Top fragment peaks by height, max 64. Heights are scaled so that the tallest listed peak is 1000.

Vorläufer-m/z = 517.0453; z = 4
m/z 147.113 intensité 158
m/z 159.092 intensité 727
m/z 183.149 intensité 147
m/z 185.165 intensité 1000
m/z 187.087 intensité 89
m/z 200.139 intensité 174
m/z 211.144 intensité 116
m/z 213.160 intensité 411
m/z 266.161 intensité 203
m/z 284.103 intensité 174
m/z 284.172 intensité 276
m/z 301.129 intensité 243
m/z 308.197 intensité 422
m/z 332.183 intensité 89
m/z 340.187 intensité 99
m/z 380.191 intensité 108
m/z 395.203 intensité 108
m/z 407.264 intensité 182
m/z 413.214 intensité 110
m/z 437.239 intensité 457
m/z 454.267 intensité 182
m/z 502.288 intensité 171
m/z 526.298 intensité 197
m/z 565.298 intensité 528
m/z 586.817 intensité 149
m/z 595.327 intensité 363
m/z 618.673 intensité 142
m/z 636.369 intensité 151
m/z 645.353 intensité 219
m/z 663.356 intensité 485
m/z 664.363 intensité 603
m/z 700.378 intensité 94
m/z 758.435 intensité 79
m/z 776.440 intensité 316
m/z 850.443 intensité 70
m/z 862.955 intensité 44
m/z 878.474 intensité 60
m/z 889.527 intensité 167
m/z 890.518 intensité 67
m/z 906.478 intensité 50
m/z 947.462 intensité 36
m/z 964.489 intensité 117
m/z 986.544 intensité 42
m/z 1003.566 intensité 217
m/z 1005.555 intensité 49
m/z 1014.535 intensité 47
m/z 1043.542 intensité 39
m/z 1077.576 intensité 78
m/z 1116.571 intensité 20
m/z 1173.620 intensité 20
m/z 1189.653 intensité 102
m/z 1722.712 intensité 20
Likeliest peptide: VLPPLEQVWNLLHLEHK
Estimated confidence: 0.99
Molecular formula: C98H153N25O24 | Monoisotopic mass: 2064.1520 Da | Error: +0.0 ppm | Matched intensity: 85% | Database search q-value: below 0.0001 | Protein's organism: Mus musculus | Stretches of unproven order: V1-L2, L5-V8
Peak assignments: 147.11 = y1, 159.09 = imm(W), 183.15 = internal LP-CO, 185.17 = a2, 211.14 = internal LP, 213.16 = b2, 266.16 = y2-H2O, 284.17 = y2, 301.13 = internal WN, 308.20 = internal LPP, 332.18 = y5^2+, 340.19 = internal PLE, 380.19 = internal HLE, 395.20 = y3-H2O, 407.26 = b4, 413.21 = y3, 437.24 = internal PPLE, 502.29 = y8^2+, 526.30 = y4, 565.30 = internal PPLEQ, 586.82 = y9-NH3^2+, 595.33 = y9^2+, 645.35 = y5-H2O, 663.36 = y5, 664.36 = internal PPLEQV, 700.38 = y11-NH3^2+, 758.44 = y6-H2O, 776.44 = y6, 878.47 = y14^2+, 889.53 = y7, 986.54 = y8-NH3, 1003.57 = y8, 1189.65 = y9

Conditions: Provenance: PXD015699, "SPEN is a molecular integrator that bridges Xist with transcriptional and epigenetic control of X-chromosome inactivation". Derived from Mus musculus. The sample: material: nuclear extract; extract: GFP-trap immunoprecipitate. Proteolytic enzyme: trypsin. Measured on Q Exactive HF-X (HCD).